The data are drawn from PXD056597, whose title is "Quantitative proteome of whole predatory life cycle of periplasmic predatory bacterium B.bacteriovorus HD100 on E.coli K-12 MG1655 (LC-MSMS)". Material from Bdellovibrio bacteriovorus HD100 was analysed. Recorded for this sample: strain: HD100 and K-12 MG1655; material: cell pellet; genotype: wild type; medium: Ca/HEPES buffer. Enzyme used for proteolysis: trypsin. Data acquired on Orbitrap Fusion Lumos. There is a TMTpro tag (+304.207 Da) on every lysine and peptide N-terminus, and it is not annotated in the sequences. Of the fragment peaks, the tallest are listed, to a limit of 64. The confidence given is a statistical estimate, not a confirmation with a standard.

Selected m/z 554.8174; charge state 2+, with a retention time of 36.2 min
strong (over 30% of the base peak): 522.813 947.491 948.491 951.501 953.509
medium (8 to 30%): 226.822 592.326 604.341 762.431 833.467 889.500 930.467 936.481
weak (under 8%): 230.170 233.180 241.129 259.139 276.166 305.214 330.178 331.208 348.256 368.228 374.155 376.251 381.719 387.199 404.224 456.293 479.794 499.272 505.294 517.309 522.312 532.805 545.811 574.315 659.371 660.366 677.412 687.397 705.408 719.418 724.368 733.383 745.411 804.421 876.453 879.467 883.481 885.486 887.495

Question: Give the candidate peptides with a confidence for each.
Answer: AESLGATR
Certainty: very strong

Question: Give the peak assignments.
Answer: 276.166 = y2; 404.224 = y4; 517.309 = y5; 604.341 = y6; 733.383 = y7; 376.251 = b1; 505.294 = b2; 592.326 = b3; 705.408 = b4; 762.431 = b5; 833.467 = b6; 259.139 = y2-NH3; 330.178 = y3-NH3; 387.199 = y4-NH3; 574.315 = b3-H2O; 687.397 = b4-H2O; 348.256 = a1; 677.412 = a4; 545.811 = parent-H2O 2+; 305.214 = cleaved tag

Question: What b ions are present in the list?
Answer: b1, b2, b3, b4, b5 and b6.

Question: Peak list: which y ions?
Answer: y2, y4, y5, y6 and y7.